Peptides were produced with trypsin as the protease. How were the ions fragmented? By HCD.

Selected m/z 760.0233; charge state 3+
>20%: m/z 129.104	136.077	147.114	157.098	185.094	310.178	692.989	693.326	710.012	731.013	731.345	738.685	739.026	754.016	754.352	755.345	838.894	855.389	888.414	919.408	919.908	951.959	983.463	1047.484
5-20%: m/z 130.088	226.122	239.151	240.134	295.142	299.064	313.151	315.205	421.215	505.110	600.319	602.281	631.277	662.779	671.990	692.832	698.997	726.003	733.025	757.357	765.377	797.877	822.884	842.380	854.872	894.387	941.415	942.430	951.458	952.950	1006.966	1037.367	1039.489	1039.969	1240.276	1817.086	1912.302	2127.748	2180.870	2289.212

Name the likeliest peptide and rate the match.
SPQKEDRIPM[Oxidation]ADEYYEYK, probability 0.99

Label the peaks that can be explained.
{"129.104": "y1-18", "130.088": "y1-17", "136.077": "Imm-Y", "147.114": "y1", "157.098": "a2", "185.094": "b2", "226.122": "internal PQ", "295.142": "b3-18", "310.178": "y2", "313.151": "b3", "421.215": "b7(2+)", "602.281": "y4", "662.779": "y10(2+)", "692.832": "b12(2+)", "731.013": "y17(3+)", "731.345": "y17(3+)+i", "738.685": "precursor-64(3+)", "739.026": "precursor-64(3+)+i", "754.016": "precursor-18(3+)", "754.352": "precursor-17(3+)", "757.357": "b13(2+)", "838.894": "b14(2+)", "894.387": "y6", "919.408": "y14(2+)", "919.908": "y14(2+)+i", "951.458": "y15-64(2+)", "983.463": "y15(2+)", "1047.484": "y16(2+)"}